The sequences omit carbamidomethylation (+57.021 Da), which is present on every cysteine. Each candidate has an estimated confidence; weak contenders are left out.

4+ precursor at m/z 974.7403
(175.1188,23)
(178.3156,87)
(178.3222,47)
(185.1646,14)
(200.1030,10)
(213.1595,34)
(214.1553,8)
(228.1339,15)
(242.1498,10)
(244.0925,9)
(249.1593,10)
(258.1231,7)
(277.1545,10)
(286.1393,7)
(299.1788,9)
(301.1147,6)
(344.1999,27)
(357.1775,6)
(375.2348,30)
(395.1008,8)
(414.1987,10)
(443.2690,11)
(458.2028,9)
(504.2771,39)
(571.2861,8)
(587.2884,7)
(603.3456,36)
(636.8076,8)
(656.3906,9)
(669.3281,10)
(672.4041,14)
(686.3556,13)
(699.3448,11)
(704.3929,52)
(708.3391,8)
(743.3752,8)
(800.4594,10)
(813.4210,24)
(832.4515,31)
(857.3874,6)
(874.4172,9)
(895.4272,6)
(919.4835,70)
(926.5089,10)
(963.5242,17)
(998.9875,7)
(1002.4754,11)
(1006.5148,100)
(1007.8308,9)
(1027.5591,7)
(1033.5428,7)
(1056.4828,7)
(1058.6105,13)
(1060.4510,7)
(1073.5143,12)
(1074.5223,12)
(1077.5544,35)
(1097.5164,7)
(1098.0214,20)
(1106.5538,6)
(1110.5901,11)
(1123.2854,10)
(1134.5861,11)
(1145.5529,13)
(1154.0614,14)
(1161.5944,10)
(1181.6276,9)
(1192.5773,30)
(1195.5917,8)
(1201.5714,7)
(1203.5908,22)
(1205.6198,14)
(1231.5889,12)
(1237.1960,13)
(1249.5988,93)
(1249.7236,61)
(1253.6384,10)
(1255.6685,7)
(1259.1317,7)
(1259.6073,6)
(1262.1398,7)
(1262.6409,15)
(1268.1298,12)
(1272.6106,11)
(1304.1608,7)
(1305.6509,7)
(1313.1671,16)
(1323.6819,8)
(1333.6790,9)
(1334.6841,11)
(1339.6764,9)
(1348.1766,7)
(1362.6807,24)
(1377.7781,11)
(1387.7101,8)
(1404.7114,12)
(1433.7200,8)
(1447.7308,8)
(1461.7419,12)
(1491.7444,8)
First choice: VLMVNEGMQAQATGAEQINHALVQLGDASSQTVESLR
ID confidence: confident
Intensity explained: 59% | Backbone bonds with an ion: 26 of 36 | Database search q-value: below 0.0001 | Observed mass: 3894.932 Da | Order not shown by the fragments: V1-L2, N5-E6, G14-A21, S35-L36
Fragment ions: 175.1188 -> y1 +R, 375.2348 -> y3 +SL, 504.2771 -> y4 +E, 603.3456 -> y5 +V, 704.3929 -> y6 +T, 832.4515 -> y7 +Q, 919.4835 -> y8 +S, 1006.5148 -> y9 +S, 1077.5544 -> y10 +A, 1192.5773 -> y11 +D, 1249.5988 -> y12 +G, 1362.6807 -> y13 +L, 1262.1398 -> y24²⁺, 1348.1766 -> y26²⁺ +AT, 1447.7308 -> y28²⁺ +AQ, 213.1595 -> b2 +VL, 344.1999 -> b3 +M, 443.2690 -> b4 +V, 686.3556 -> b6 +NE, 743.3752 -> b7 +G, 874.4172 -> b8 +M, 1002.4754 -> b9 +Q, 1073.5143 -> b10 +A, 1201.5714 -> b11 +Q, 1272.6106 -> b12 +A, 1097.5164 -> b21²⁺, 1154.0614 -> b22²⁺ +L, 1203.5908 -> b23²⁺ +V, 1231.5889 -> y12-H2O, 1253.6384 -> y24-NH3²⁺, 1304.1608 -> y25-NH3²⁺, 1339.6764 -> y26-NH3²⁺, 669.3281 -> b6-NH3, 857.3874 -> b8-NH3, 1056.4828 -> b10-NH3, 1145.5529 -> b22-NH3²⁺, 185.1646 -> a2, 200.1030 -> int(QA), 214.1553 -> int(QI-CO), 228.1339 -> int(IN), 242.1498 -> int(QI), 244.0925 -> int(NE), 286.1393 -> int(LGD), 301.1147 -> int(NEG), 357.1775 -> int(LGDA), 414.1987 -> int(QLGD), 1074.5223 -> b10 13C, 1262.6409 -> y24²⁺ 13C

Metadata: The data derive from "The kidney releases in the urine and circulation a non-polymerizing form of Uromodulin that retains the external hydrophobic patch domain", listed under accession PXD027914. Digestion protease: trypsin. The fragments were produced by HCD.